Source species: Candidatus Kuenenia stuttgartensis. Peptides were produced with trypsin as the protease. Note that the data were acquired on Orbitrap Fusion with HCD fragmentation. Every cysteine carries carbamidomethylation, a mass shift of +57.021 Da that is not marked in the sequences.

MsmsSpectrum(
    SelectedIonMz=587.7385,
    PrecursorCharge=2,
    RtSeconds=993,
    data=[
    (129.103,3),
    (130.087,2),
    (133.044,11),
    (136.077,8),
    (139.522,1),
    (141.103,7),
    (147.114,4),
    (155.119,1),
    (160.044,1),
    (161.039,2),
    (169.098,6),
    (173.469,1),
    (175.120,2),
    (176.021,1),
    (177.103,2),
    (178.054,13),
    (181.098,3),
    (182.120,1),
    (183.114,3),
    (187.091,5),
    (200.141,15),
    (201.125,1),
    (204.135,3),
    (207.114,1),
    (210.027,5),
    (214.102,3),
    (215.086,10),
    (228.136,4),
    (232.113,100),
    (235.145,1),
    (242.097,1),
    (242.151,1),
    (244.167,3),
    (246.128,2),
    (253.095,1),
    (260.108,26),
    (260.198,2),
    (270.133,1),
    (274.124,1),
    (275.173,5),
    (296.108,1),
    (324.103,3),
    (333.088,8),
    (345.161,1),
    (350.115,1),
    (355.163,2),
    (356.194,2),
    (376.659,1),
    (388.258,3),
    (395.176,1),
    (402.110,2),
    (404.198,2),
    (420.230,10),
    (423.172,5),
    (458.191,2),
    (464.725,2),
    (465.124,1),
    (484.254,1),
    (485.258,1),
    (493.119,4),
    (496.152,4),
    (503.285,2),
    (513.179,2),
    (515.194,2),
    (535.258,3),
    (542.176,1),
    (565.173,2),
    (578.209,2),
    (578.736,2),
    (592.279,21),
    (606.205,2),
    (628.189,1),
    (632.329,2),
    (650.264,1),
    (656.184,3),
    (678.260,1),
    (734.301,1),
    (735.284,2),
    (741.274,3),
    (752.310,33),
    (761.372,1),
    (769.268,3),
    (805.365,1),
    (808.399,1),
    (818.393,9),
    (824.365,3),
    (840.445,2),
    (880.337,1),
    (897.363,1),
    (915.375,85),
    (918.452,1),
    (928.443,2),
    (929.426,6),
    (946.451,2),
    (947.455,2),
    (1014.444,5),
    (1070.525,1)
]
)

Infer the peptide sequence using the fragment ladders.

Precursor (2+) at m/z 587.7385: neutral mass 1173.462 Da.

Start at 19.018 (water plus a proton) and follow the y series from the C-terminus:
y1 147.114: +128.096 = K
y2 260.198: +113.084 = L/I
y3 420.230: +160.032 = C(+57.02)
y4 535.258: +115.028 = D
y5 592.279: +57.021 = G
y6 752.310: +160.031 = C(+57.02)
y7 915.375: +163.065 = Y
y8 1014.444: +99.069 = V
From the last y ion to the whole peptide (MH+): 160.03 = C(+57.02)

Reading the b ions from the N-terminus, with a proton (1.007) as the start:
b2 260.108: +259.101 = a gap that could be C(+57.02) + V, or M + Q
b3 423.172: +163.064 = Y

The assignment is CVYCGDCIK, and calculation gives its mass as 1173.462 Da. The mass differences alone cannot distinguish L from I.

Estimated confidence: 99%
Identified fragments:
- y_1+, 147.114
- y_2+, 260.198
- y_3+, 420.230
- y_4+, 535.258
- y_5+, 592.279
- y_6+, 752.310
- y_6++, 376.659
- y_7+, 915.375
- y_7++, 458.191
- y_8+, 1014.444
- b_2+, 260.108
- b_3+, 423.172
- y_1-H2O+, 129.103
- y_1-NH3+, 130.087
- y_6-H2O+, 734.301
- y_6-NH3+, 735.284
- y_7-H2O+, 897.363
- b_2-H2O+, 242.097
- a_1+, 133.044
- a_2+, 232.113
- a_3+, 395.176
- precursor-H2O++, 578.736
- int(CI-CO), 246.128
- int(CI), 274.124
- int(YC-CO), 296.108
- int(YC), 324.103
- int(CGD), 333.088
- int(CGDC), 493.119
- int(YCGD), 496.152
- imm Y, 136.077